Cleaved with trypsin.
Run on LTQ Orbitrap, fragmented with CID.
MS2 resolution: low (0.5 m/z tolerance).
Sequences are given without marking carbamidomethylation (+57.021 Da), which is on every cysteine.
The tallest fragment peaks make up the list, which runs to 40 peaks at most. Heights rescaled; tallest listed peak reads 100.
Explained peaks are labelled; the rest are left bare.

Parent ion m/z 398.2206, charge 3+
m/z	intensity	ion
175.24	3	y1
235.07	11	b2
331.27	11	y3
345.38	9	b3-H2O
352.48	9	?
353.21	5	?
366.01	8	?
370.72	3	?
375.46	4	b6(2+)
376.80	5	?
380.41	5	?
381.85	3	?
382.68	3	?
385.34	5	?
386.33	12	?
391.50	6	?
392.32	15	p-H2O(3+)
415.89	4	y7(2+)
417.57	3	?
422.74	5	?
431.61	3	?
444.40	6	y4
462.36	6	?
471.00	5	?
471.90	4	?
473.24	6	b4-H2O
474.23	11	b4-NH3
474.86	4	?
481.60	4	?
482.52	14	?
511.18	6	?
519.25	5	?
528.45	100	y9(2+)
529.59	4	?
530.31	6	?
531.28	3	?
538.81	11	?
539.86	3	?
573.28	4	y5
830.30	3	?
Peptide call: HPQKEELGVR (confidence 99%)
Modifications: none
Chemical formula: C51H85N17O16
Calculated mass: 1191.6360 Da
Matched intensity: 55%
Bond coverage: 7 of 9
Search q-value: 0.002
Neutral mass: 1191.640 Da
Order not shown by the fragments: K4-E5, G8-V9